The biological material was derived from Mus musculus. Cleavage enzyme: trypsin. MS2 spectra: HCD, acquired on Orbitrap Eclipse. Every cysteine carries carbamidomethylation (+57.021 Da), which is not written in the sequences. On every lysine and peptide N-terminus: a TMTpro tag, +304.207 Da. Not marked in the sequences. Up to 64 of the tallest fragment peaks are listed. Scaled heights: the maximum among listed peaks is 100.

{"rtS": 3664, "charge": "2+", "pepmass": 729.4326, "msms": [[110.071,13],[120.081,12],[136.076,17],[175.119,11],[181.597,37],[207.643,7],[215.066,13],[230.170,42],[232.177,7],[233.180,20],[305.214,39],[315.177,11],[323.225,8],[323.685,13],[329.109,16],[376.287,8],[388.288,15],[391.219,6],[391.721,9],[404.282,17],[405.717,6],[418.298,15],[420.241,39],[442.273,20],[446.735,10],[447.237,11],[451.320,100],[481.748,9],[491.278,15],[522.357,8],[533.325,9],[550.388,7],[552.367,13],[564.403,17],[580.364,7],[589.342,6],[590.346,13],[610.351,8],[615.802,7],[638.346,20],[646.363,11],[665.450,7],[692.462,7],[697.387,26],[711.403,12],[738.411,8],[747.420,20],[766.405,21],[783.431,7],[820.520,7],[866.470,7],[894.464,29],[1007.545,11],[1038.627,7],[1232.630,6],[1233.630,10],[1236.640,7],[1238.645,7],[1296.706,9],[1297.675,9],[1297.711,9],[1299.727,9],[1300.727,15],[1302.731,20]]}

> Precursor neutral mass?
Evaluating 2 × (m/z − 1.00728) gives 1456.851 Da.

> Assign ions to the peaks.
| m/z | ion |
|---|---|
| 451.320 | y1 +K |
| 564.403 | y2 +I |
| 692.462 | y3 +Q |
| 820.520 | y4 +Q |
| 1038.627 | y6 +AF |
| 420.241 | b1 +D |
| 491.278 | b2 +A |
| 638.346 | b3 +F |
| 766.405 | b4 +Q |
| 894.464 | b5 +Q |
| 1007.545 | b6 +I |
| 610.351 | a3 |
| 738.411 | a4 |
| 866.470 | a5 |
| 120.081 | imm F |
| 305.214 | intact tag |

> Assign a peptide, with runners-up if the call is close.
DAFQQIK (confident)

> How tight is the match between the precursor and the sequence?
The error is -2.0 ppm, given a calculated m/z of 729.4340.

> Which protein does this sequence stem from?
Dipeptidyl peptidase 2 (Dpp7, Q9ET22), residues 232 to 238.

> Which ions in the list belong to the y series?
y1, y2, y3, y4 and y6.

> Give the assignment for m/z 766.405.
Ion b4 is the peak at m/z 766.405: the first 4 residues (DAFQ), charge 1+.